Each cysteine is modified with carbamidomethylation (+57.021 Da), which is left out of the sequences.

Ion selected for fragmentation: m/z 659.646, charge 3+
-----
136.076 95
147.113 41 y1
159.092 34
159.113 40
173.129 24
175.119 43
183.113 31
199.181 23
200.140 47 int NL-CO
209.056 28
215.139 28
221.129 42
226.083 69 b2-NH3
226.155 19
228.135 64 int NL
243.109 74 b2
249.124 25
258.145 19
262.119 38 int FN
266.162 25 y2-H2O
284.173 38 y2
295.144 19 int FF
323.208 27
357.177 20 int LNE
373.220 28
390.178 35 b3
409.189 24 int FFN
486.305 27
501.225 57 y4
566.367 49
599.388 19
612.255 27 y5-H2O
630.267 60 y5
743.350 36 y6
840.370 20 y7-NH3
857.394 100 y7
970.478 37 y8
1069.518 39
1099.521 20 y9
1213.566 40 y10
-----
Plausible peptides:
- NQFFNLNEINIEGCHK, 99%
PTMs: only the fixed ones; Calculated monoisotopic mass: 1975.9210 Da; Precursor neutral mass: 1975.916 Da; Residues the ladder does not order: N1-Q2, F4-L6, G13-C14

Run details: The sample material stems from Plasmodium falciparum 3D7. The study asks whether Plasmodium falciparum has a Mediator complex. It identifies interaction partners of the conserved Mediator subunit PfMed31 by co-immunoprecipitation of HA-tagged PfMed31 from parasites, followed by mass spectrometry. Only one pull-down run is deposited. The sample: strain: 3D7; genotype: PfMed31 HA-tagged; treatment: bait: PfMed31-HA. The digestion used trypsin. What were the spectra measured on? Q Exactive.